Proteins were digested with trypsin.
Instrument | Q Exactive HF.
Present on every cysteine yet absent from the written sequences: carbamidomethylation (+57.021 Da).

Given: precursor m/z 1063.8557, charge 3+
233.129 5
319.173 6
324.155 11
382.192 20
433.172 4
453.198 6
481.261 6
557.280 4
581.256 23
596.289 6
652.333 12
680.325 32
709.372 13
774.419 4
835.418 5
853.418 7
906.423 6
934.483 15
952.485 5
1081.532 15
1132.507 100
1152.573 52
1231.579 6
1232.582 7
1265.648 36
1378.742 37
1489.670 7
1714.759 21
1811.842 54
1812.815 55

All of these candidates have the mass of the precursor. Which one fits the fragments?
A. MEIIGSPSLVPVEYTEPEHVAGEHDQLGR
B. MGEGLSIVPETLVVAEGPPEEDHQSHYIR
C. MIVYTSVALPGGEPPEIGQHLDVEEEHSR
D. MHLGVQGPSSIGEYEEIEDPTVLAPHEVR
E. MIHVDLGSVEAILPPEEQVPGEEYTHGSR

Option E: MIHVDLGSVEAILPPEEQVPGEEYTHGSR. Matched ions (b and y): 2 for A, 0 for B, 0 for C, 3 for D and 18 for E.

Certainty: confident, 99%
Fragment annotation: 319.173 (y3), 557.280 (y5), 1132.507 (y10), 1231.579 (y11), 680.325 (y12²⁺), 1714.759 (y15), 1811.842 (y16), 906.423 (y16²⁺), 382.192 (b3), 481.261 (b4), 596.289 (b5), 709.372 (b6), 853.418 (b8), 952.485 (b9), 1081.532 (b10), 1152.573 (b11), 1265.648 (b12), 1378.742 (b13), 1232.582 (y23-NH3²⁺), 835.418 (b8-H2O), 934.483 (b9-H2O), 324.155 (int PPE), 453.198 (int PPEE), 581.256 (int PPEEQ)